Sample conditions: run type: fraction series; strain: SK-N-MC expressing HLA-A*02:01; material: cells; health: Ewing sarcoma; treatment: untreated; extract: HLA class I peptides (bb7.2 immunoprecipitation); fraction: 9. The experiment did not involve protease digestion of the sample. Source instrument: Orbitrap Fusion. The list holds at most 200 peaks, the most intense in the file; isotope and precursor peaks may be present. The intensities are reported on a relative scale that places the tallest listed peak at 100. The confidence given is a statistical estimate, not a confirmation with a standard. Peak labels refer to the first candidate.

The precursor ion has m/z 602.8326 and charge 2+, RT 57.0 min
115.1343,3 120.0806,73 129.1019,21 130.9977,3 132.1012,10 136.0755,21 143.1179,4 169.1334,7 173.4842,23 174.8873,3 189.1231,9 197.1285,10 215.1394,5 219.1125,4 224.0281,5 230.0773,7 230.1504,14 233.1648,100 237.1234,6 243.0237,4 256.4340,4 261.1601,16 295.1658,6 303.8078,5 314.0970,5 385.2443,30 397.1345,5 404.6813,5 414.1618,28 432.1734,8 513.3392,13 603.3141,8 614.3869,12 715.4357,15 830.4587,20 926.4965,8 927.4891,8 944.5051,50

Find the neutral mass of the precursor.
The value is 1203.651 Da, the product of (m/z − 1.00728) and 2.

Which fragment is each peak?
- 120.0806: imm F
- 132.1012: y1+
- 169.1334: int(PV-CO)
- 189.1231: y2+
- 197.1285: int(PV)
- 230.0773: int(ND)
- 230.1504: int(TK)
- 233.1648: a2+
- 261.1601: b2+
- 385.2443: y4+
- 432.1734: int(NDTT)
- 513.3392: y5+
- 614.3869: y6+
- 715.4357: y7+
- 830.4587: y8+
- 926.4965: y9-H2O+
- 944.5051: y9+

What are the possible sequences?
FLNDTTKPVGL
ID confidence: 99%

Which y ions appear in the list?
y1, y2, y4, y5, y6, y7, y8 and y9.

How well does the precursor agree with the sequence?
The m/z calculates to 602.8322, so the error is +0.6 ppm.